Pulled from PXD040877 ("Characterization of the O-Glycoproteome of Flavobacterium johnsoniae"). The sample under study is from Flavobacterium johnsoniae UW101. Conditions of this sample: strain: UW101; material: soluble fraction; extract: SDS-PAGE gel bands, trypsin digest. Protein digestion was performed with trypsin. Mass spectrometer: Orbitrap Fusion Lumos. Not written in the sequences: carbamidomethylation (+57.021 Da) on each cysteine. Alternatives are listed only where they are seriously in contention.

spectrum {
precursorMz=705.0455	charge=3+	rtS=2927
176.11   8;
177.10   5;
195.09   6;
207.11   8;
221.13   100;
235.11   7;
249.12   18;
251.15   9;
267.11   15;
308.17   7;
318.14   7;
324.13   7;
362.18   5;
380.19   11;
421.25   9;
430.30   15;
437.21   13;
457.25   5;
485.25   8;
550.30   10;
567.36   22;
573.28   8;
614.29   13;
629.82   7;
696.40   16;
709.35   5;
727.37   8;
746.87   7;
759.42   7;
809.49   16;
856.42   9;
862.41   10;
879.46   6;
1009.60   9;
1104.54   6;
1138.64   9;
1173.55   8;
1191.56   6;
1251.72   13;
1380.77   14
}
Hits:
1) TFSFLHELESLLEHGLIK [very high, 99%]
Modified residues: none
Calculated monoisotopic mass: 2112.1255 Da
Error: -5.1 ppm
Bond coverage: 11 of 17
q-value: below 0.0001
Protein: Multifunctional fusion protein (fabZ, A5FFU1)
Taxon: Flavobacterium johnsoniae
Neutral mass: 2112.115 Da
Peaks accounted for: 195.09 internal HG, 207.11 internal FS-28, 221.13 a2, 235.11 internal FS, 249.12 b2, 251.15 internal LH, 267.11 internal HE, 308.17 internal HGL, 318.14 b3-18, 324.13 internal EHG, 362.18 internal LHE-18, 380.19 internal LHE, 421.25 internal HGLI, 430.30 y4, 437.21 internal LEHG, 485.25 internal SFLH, 567.36 y5, 696.40 y6, 759.42 y13^2, 809.49 y7, 862.41 b7, 1009.60 y9, 1104.54 b9, 1138.64 y10, 1173.55 b10-18, 1191.56 b10, 1251.72 y11, 1380.77 y12